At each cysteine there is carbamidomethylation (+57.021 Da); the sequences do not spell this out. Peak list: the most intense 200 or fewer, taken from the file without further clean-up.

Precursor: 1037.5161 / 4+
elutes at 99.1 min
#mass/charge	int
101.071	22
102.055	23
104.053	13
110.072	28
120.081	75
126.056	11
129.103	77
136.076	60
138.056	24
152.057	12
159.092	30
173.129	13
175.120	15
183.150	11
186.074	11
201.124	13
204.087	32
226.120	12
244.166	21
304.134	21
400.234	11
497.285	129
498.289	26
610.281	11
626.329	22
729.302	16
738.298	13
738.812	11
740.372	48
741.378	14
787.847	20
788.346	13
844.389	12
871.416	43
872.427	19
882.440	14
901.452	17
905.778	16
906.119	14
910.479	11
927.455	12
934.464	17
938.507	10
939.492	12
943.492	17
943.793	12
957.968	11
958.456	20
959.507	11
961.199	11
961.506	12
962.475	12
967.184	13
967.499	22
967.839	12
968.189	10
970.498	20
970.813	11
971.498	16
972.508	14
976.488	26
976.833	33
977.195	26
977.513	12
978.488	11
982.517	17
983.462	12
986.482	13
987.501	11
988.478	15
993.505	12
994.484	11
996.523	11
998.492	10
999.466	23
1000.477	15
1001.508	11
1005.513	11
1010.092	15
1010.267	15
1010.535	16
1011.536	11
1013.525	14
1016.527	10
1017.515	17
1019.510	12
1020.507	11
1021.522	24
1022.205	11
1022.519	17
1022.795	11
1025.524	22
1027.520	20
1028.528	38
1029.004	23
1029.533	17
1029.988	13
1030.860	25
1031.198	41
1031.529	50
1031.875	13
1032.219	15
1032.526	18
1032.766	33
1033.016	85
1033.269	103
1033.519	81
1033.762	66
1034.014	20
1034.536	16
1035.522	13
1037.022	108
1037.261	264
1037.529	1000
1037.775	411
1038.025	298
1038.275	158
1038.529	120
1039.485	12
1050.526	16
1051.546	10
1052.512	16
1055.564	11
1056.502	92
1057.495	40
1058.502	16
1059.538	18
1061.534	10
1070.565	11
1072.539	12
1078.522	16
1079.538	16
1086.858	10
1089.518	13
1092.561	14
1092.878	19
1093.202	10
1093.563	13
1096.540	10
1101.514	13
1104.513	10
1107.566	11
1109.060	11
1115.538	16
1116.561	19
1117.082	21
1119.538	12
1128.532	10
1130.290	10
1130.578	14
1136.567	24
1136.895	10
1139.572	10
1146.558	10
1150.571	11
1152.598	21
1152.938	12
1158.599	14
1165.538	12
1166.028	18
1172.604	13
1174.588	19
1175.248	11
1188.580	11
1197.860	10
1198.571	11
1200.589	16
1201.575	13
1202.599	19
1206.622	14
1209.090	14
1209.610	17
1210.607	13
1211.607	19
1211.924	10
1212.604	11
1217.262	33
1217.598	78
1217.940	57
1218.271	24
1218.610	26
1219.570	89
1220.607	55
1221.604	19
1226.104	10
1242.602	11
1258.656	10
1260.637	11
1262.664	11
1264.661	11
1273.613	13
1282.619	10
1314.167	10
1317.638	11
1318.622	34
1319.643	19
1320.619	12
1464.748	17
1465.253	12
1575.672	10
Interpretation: EGNDLYHEMIESGVIN(deam)LKDATSKVALVYGQMNEPPGAR
Probability: 0.55
Other contenders: EGNDLYHEMIESGVINLKDATSKVALVYGQMNEPPGAR at M+1 (prob. 0.10); something else (prob. 0.35)
Peak identities, taking the likeliest candidate:
immonium Q 101.071
a1 102.055
immonium M 104.053
immonium H 110.072
immonium Y 136.076
y1 175.120
int. PGA 226.120
y4 400.234
y5 497.285
y5 iso1 498.289
y11++ 610.281
y6 626.329
b13-H2O++ 729.302
b13++ 738.298
y7 740.372
y7 iso1 741.378
b14++ 787.847
b14++ iso1 788.346
b15++ 844.389
y8 871.416
y8 iso1 872.427
b24+++ 882.440
y26+++ 910.479
y27+++ 939.492
b26+++ 943.793
b17++ 958.456
y18++ 959.507
y28+++ 982.517
y19-NH3++ 986.482
y9 999.466
y9 iso1 1000.477
p-H2O++++ 1033.016
p-NH3++++ 1033.269
p-NH3++++ iso1 1033.519
p-NH3++++ iso2 1033.762
p-NH3++++ iso3 1034.014
y10-NH3 1039.485
y20++ 1052.512
y10 1056.502
b30+++ 1092.878
y21-H2O++ 1107.566
b20++ 1115.538
y21++ 1116.561
b31+++ 1136.567
b31+++ iso1 1136.895
y32+++ 1152.598
y32+++ iso1 1152.938
b32+++ 1174.588
y11 1219.570
b23++ 1273.613
b24-H2O++ 1314.167
y12 1318.622
b27++ 1464.748
b27++ iso1 1465.253

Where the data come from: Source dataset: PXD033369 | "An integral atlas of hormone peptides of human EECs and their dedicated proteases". Sampled organism(s): Homo sapiens. Sample details: genotype: PCSK1 and PCSK2 double knockout. Peptides were produced with trypsin as the protease. Acquisition instrument: Orbitrap Exploris 480.